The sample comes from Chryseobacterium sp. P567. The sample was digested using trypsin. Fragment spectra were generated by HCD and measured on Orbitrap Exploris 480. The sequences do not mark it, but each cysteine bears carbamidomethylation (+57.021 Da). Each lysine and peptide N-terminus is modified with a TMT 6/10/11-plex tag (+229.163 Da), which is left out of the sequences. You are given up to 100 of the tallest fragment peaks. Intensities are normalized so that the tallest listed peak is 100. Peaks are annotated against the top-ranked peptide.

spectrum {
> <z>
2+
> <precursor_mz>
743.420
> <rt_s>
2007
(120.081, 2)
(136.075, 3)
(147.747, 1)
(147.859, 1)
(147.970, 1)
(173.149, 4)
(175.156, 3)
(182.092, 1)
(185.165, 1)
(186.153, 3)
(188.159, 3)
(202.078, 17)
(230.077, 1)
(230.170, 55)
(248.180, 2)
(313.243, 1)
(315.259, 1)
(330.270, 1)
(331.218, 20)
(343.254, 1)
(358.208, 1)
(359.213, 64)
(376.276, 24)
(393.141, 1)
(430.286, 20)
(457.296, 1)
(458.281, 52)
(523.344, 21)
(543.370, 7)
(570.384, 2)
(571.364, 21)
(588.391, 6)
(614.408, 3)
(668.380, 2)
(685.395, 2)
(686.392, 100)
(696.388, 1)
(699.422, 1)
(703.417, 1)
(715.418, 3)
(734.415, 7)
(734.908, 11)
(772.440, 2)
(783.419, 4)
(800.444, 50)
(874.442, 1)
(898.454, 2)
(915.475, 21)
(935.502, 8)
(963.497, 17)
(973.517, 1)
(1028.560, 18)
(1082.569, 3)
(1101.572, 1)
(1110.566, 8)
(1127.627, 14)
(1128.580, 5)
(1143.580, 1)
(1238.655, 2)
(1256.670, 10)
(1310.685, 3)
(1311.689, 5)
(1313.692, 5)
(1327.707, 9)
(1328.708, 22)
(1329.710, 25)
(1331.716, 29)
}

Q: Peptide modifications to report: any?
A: Yes. What should be reported: deamidation on Q1.

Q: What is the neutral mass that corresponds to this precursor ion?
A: Multiplying (m/z − 1.00728) by 2 gives a neutral mass of 1484.825 Da.

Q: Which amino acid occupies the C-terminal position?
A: Lysine, K.

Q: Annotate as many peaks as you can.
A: {"686.392": "b4", "359.213": "b1", "230.170": "whole tag", "458.281": "b2", "376.276": "y1", "571.364": "b3", "523.344": "y2", "915.475": "y5", "331.218": "a1", "430.286": "a2", "1028.560": "y6", "963.497": "b6", "1127.627": "y7", "734.908": "prec-NH3++", "1110.566": "b7", "935.502": "a6", "734.415": "prec-H2O++", "543.370": "a3", "1082.569": "a7", "136.075": "immonium Y", "898.454": "y5-NH3", "668.380": "b4-H2O", "120.081": "immonium F", "393.141": "internal DNY", "230.077": "internal DN"}

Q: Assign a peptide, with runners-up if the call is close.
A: Q[Deamidated]VIDNYFK
Posterior probability: 99%

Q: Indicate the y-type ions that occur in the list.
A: y1, y2, y5, y6 and y7.

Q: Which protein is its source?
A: Uncharacterized protein (EG352_10865, A0A1Z3W414, Chryseobacterium indologenes), residues 41 to 48.

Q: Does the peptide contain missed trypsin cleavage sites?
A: Missed cleavages: none.

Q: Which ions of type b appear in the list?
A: b1, b2, b3, b4, b6 and b7.